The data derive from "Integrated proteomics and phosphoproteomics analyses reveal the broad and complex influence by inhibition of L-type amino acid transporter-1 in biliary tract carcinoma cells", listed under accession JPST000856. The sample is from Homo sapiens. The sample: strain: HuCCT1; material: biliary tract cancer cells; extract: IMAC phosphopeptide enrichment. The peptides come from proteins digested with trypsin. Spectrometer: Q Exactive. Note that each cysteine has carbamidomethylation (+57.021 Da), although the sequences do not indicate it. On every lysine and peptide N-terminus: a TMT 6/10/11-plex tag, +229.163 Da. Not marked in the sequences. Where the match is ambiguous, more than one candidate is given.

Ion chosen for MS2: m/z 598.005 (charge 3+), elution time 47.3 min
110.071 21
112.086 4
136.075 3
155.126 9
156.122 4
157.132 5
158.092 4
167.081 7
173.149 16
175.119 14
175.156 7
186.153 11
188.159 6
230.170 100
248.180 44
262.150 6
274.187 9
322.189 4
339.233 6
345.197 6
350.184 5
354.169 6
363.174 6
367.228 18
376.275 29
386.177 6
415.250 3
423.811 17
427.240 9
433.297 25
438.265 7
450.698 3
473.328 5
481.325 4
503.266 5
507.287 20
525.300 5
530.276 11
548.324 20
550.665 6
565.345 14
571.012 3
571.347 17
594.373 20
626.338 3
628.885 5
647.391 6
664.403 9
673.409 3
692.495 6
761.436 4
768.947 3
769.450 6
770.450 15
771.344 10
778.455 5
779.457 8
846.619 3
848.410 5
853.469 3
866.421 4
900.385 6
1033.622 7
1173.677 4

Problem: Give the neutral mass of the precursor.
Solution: The m/z less the proton mass (1.00728), all multiplied by 3, is 1790.993 Da.

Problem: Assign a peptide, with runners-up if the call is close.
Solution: HAS(ph)PEDIKK (prob. 99%)

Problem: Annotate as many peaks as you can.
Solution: 376.275 [y1], 846.619 [y3], 423.811 [y3++], 481.325 [y4++], 594.373 [y6++], 367.228 [b1], 438.265 [b2], 628.885 [y7-H3PO4++], 664.403 [y8-H3PO4++], 507.287 [b3-H3PO4], 848.410 [b6-H3PO4], 339.233 [a1], 565.345 [precursor-H3PO4+++], 110.071 [imm(H)], 230.170 [whole tag]

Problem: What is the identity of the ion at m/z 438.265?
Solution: The ion b2 accounts for m/z 438.265: the first 2 residues (HA), charge 1+.

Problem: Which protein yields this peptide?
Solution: DnaJ homolog subfamily B member 6 (DNAJB6, O75190), residues 13 to 21.

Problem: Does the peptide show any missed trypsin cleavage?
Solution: The sequence shows 1: after K8.

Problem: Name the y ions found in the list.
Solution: y1, y3, y4 and y6.